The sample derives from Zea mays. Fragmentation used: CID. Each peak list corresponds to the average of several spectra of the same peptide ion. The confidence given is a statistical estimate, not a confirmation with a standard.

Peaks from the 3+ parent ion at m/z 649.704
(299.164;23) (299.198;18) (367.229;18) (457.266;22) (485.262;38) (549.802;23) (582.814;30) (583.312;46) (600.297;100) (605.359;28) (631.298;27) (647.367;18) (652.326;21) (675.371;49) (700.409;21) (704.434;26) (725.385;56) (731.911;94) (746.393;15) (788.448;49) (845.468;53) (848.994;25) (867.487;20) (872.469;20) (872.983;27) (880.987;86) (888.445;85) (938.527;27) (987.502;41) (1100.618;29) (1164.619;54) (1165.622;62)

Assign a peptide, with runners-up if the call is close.
* SVANIIGKPEAYVM[+15.9949]VVLK (confidence 99%)

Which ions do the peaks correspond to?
[(299.164, "internal ANI"), (299.198, "internal IGK"), (457.266, "a5"), (485.262, "b5"), (582.814, "y10 2+"), (605.359, "y5"), (675.371, "y12 2+"), (704.434, "y6"), (731.911, "y13 2+"), (788.448, "y14 2+"), (845.468, "y15 2+"), (848.994, "y16-CH4SO 2+"), (867.487, "y7"), (872.469, "y16-NH3 2+"), (872.983, "y16-NH3 2+ iso1"), (880.987, "y16 2+"), (938.527, "y8"), (1100.618, "y10-CH4SO"), (1164.619, "y10"), (1165.622, "y10 iso1")]